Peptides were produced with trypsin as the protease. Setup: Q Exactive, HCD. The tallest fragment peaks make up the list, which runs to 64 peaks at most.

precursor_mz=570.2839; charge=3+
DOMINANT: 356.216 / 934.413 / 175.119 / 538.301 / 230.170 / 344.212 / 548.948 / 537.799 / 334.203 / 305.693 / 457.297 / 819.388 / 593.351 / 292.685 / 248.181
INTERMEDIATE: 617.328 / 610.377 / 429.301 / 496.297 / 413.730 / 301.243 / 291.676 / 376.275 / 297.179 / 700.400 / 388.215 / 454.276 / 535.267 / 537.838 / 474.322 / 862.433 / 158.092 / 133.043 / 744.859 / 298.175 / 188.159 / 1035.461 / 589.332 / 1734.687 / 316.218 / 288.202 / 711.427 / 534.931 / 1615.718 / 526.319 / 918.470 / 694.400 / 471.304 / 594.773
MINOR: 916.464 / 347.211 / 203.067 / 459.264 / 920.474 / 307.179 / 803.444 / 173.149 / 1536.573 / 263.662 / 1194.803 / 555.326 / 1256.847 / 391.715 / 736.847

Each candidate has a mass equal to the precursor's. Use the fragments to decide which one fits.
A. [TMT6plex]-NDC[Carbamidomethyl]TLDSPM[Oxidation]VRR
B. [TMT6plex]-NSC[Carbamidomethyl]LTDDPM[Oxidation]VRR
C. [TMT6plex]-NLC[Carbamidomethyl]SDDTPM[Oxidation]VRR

The answer is C.

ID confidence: 95%
Ion assignments: 133.04 imm C(cam) | 158.09 y1-NH3 | 175.12 y1 | 230.17 whole tag | 316.22 a1 | 344.21 b1 | 356.22 y6-CH4SO 2+ | 388.22 y6 2+ | 429.30 a2 | 457.30 b2 | 548.95 precursor-CH4SO 3+ | 589.33 a3 | 610.38 y5-CH4SO | 617.33 b3 | 711.43 y6-CH4SO | 819.39 b5 | 934.41 b6 | 1035.46 b7